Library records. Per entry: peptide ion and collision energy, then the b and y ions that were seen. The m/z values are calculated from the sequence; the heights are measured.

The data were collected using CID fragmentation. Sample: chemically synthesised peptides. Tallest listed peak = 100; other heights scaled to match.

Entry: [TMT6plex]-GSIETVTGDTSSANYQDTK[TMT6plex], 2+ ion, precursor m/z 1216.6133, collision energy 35
374.224, 6% b2+
376.276, 10% y1+
477.323, 52% y2+
487.308, 8% b3+
592.350, 13% y3+
616.350, 38% b4+
672.336, 2% y10++
717.398, 40% b5+
720.409, 17% y4+
729.849, 2% y11++
758.360, 2% y12++
816.466, 32% b6+
883.472, 21% y5+
908.942, 2% y15++
917.514, 32% b7+
973.463, 6% y16++
974.536, 16% b8+
997.515, 21% y6+
1030.005, 5% y17++
1068.552, 20% y7+
1073.521, 3% y18++
1089.562, 100% b9+
1155.584, 16% y8+
1190.610, 17% b10+
1242.616, 19% y9+
1277.642, 8% b11+
1343.664, 98% y10+
1364.674, 14% b12+
1435.711, 12% b13+
1458.691, 14% y11+
1515.712, 41% y12+
1549.754, 18% b14+
1616.760, 60% y13+
1712.818, 10% b15+
1715.828, 12% y14+
1816.876, 19% y15+
1840.876, 9% b16+
1945.919, 7% y16+
1955.903, 18% b17+

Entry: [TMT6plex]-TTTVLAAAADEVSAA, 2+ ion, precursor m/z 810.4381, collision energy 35
476.235, 8% y5+
533.313, 15% b3+
591.262, 31% y6+
632.382, 54% b4+
662.299, 69% y7+
733.336, 85% y8+
745.466, 54% b5+
816.503, 31% b6+
875.411, 23% y10+
887.540, 100% b7+
958.577, 85% b8+
988.495, 23% y11+
1029.614, 69% b9+
1144.641, 15% b10+
1273.684, 15% b11+
1372.752, 15% b12+

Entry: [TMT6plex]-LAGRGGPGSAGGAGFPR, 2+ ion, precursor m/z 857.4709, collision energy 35
272.172, 9% y2+
343.254, 20% b1+
366.693, 3% y8++
414.291, 20% b2+
419.240, 7% y3+
438.720, 1% y10++
471.313, 9% b3+
476.262, 6% y4+
487.246, 1% y11++
515.757, 1% y12++
544.268, 4% y13++
547.299, 6% y5+
555.815, 3% b11++
584.325, 16% b12++
604.320, 9% y6+
619.844, 16% b13++
622.318, 7% y14++
627.414, 47% b4+
648.354, 64% b14++
650.829, 9% y15++
661.342, 11% y7+
684.435, 16% b5+
686.347, 14% y16++
721.889, 100% b15++
732.379, 17% y8+
741.457, 19% b6+
770.415, 61% b16++
819.411, 23% y9+
838.510, 7% b7+
876.432, 4% y10+
895.531, 6% b8+
973.485, 26% y11+
982.563, 9% b9+
1030.506, 23% y12+
1053.600, 10% b10+
1087.528, 100% y13+
1110.622, 6% b11+
1167.643, 7% b12+
1238.680, 16% b13+
1243.629, 1% y14+
1295.702, 19% b14+
1300.651, 3% y15+
1371.688, 3% y16+
1442.770, 70% b15+
1539.823, 26% b16+

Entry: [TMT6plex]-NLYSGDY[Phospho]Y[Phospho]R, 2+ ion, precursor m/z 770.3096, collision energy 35
344.213, 47% b1+
388.606, 3% y4++
418.149, 4% y2+
457.297, 64% b2+
460.633, 3% y6++
620.361, 99% b3+
661.178, 100% y3+
707.393, 68% b4+
764.414, 2% b5+
776.205, 4% y4+
833.227, 49% y5+
879.441, 96% b6+
920.259, 82% y6+
1083.322, 59% y7+
1122.471, 12% b7+
1196.406, 26% y8+
1365.500, 22% b8+

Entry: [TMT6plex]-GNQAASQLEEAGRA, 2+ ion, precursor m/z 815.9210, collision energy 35
287.192, 4% b1+
303.178, 7% y3+
373.196, 5% y7++
374.215, 21% y4+
401.235, 9% b2+
503.257, 22% y5+
529.293, 28% b3+
600.330, 30% b4+
615.807, 3% y12++
632.300, 12% y6+
671.367, 42% b5+
672.829, 9% y13++
745.384, 16% y7+
758.399, 19% b6+
771.397, 100% b13++
873.442, 7% y8+
886.458, 33% b7+
960.474, 28% y9+
999.542, 22% b8+
1031.512, 30% y10+
1102.549, 23% y11+
1128.585, 40% b9+
1230.607, 8% y12+
1257.627, 33% b10+
1328.664, 10% b11+
1344.650, 7% y13+
1385.686, 4% b12+

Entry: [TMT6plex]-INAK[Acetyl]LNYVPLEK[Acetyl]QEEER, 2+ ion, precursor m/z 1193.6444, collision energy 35
433.204, 2% y3+
457.297, 11% b2+
528.334, 8% b3+
562.247, 3% y4+
690.305, 2% y5+
698.440, 51% b4+
699.421, 19% b10++
788.386, 1% y12++
811.524, 28% b5+
844.928, 3% y13++
860.411, 37% y6+
913.025, 4% b13++
925.567, 35% b6+
977.546, 2% b14++
989.453, 12% y7+
1022.521, 1% y16++
1088.630, 100% b7+
1102.537, 8% y8+
1199.590, 34% y9+
1298.659, 40% y10+
1397.835, 1% b10+
1461.722, 5% y11+
1575.765, 11% y12+
1688.849, 21% y13+
1696.984, 3% b12+